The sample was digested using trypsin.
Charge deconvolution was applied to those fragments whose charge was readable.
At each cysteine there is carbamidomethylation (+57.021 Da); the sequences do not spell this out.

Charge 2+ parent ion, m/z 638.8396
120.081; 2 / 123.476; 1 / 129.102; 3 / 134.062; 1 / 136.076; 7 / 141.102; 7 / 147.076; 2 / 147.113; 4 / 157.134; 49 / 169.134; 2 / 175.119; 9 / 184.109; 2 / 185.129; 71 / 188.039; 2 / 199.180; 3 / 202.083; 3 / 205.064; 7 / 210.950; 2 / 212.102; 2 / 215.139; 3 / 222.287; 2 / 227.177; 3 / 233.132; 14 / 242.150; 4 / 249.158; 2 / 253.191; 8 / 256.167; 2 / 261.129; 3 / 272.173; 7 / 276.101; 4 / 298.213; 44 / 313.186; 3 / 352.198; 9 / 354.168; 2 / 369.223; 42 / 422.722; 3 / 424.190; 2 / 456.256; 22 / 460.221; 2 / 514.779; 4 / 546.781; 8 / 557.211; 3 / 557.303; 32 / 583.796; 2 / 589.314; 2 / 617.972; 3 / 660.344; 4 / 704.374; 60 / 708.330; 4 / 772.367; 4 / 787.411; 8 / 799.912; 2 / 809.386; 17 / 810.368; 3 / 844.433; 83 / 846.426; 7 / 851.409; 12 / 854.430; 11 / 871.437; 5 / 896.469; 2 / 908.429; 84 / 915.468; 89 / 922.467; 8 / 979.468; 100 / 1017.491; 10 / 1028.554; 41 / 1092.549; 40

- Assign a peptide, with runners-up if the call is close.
    ALLAGM[+15.9949]FTSPPR | 99%

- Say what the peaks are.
  979.468 y9, 915.468 y9-CH4SO, 908.429 y8, 844.433 y8-CH4SO, 185.129 b2, 704.374 y6, 157.134 a2, 298.213 b3, 369.223 y3, 1028.554 y10-CH4SO, 1092.549 y10, 557.303 y5, 456.256 y4, 851.409 y7, 175.119 y1, 352.198 y3-NH3, 787.411 y7-CH4SO, 546.781 y10++, 272.173 y2, 205.064 GM[+15.9949] internal, 276.101 AGM[+15.9949] internal, 242.150 LAG internal, 514.779 y10-CH4SO++, 199.180 LL-CO internal, 227.177 LL internal, 120.081 imm. F

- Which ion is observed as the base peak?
  Ion y9 is the peak at m/z 979.468: the last 9 residues (AGMFTSPPR), charge 1+.

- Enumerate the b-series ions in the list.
  b2 and b3.